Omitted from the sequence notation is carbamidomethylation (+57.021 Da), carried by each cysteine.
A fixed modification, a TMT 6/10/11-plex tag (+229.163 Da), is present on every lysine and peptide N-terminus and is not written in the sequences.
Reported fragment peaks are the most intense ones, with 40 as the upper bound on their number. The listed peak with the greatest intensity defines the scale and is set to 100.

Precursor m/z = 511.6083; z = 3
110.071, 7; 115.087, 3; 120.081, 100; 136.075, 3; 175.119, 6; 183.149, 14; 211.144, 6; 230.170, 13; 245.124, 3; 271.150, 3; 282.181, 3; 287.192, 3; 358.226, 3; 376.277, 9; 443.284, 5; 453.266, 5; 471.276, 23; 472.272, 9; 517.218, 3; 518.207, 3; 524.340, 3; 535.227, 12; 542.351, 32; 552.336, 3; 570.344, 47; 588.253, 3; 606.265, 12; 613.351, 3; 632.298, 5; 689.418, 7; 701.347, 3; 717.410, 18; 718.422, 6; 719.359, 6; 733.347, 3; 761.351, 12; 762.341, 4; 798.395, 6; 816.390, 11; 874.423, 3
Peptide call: GPSVFPLAP[Oxidation]CSR [medium]
Neutral mass: 1531.803 Da
Peak identities: 120.081 = imm(F), 570.344 = b4+, 542.351 = a4+, 471.276 = b3+, 717.410 = b5+, 183.149 = int. PL-CO, 230.170 = whole tag, 535.227 = y4+, 606.265 = y5+, 816.390 = y7+, 689.418 = a5+, 798.395 = y7-H2O+, 211.144 = int. PL, 719.359 = y6+, 175.119 = y1+, 453.266 = b3-H2O+, 443.284 = a3+, 588.253 = y5-H2O+, 518.207 = y4-NH3+, 517.218 = y4-H2O+, 552.336 = b4-H2O+, 245.124 = y2-NH3+, 287.192 = b1+, 282.181 = int. PLA, 701.347 = y6-H2O+

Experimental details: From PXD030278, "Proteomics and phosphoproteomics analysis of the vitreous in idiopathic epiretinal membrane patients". The biological material was derived from Homo sapiens. Conditions of this sample: material: vitreous humor. The protease here was trypsin. MS2 spectra: HCD, acquired on Orbitrap Exploris 480.